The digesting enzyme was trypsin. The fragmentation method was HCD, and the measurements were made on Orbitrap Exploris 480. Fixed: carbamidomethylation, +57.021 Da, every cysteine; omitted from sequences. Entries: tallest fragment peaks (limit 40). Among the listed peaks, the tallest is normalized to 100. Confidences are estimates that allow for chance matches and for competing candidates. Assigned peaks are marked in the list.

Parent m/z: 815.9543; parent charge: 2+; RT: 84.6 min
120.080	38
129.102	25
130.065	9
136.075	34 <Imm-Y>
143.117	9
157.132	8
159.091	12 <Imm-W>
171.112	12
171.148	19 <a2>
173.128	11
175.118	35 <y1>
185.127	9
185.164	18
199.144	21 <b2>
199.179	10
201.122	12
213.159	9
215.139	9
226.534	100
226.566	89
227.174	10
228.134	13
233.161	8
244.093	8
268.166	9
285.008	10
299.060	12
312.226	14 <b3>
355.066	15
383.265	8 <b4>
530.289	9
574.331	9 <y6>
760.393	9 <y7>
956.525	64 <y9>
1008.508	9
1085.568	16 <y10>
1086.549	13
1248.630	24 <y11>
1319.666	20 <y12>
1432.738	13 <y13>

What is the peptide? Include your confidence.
{"VVIAYEPVWAIGTGR": 0.99}